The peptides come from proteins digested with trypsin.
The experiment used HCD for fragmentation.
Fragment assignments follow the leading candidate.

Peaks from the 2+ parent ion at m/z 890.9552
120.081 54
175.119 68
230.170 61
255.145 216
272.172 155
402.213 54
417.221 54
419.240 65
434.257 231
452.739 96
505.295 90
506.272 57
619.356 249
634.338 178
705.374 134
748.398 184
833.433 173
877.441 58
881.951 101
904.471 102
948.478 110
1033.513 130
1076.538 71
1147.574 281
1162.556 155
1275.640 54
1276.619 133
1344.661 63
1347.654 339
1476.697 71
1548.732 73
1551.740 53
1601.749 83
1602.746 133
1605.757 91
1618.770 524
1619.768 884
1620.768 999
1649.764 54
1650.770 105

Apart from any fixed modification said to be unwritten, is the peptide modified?
Yes, report a TMTpro tag on the N-terminus.

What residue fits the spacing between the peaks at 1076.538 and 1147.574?
With a residue mass of 71.037, alanine (A) matches the gap of 71.036.

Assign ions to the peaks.
- 175.119: y1
- 272.172: y2
- 419.240: y3
- 506.272: y4
- 619.356: y5
- 748.398: y6
- 877.441: y7
- 948.478: y8
- 1076.538: y9
- 1147.574: y10
- 1276.619: y11
- 1347.654: y12
- 434.257: b1
- 505.295: b2
- 634.338: b3
- 705.374: b4
- 833.433: b5
- 904.471: b6
- 1033.513: b7
- 1162.556: b8
- 1275.640: b9
- 255.145: y2-NH3
- 402.213: y3-NH3
- 1344.661: b10-H2O
- 881.951: parent-H2O²⁺
- 120.081: Imm-F

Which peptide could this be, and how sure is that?
[TMTpro]-EAEAQAEELSFPR
Conf.: near certain
Competing matches: none found